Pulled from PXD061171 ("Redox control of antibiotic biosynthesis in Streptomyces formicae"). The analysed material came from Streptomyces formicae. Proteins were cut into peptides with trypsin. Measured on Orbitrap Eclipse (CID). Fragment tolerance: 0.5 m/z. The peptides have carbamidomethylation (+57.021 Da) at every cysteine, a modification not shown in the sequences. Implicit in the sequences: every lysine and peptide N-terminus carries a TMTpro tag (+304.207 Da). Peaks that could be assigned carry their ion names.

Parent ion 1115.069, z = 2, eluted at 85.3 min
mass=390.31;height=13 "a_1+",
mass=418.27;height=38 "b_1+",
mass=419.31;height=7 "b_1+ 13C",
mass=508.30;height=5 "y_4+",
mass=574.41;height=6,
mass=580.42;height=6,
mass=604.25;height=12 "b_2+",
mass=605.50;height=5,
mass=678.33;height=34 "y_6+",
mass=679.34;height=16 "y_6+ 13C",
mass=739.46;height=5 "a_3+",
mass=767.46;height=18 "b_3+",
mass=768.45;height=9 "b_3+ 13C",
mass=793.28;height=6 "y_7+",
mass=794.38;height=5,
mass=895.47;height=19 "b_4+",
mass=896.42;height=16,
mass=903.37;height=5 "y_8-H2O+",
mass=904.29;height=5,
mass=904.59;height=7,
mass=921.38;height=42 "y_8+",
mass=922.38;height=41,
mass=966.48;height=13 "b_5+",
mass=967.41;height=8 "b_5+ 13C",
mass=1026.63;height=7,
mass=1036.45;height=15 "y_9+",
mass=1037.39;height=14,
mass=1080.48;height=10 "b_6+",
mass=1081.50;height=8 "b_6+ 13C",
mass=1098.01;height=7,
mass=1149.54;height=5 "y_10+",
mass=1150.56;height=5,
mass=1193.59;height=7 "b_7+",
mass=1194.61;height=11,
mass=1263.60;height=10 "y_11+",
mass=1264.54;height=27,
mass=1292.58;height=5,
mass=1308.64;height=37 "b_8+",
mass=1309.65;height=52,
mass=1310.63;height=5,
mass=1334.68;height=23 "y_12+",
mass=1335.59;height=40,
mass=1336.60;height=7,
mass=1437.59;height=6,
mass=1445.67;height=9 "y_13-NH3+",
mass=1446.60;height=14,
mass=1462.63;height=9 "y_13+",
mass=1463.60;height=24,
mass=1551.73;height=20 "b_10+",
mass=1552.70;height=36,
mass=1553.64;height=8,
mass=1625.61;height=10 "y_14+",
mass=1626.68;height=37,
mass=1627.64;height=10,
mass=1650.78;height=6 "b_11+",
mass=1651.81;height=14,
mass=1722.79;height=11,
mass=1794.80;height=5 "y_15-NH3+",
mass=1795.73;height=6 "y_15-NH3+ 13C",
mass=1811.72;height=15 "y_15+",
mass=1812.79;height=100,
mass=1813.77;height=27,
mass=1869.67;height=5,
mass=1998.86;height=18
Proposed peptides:
#1 IWYQANLDQDVAFEGR: 0.99
Molecular formula: C95[13C]7H150N24[15N]2O30; Calculated mass: 2228.1187 Da; Explained intensity: 43%; Source protein: Putative secreted tripeptidylaminopeptidase (KY5_0355c, A0A291Q1H4); Neutral mass: 2228.123 Da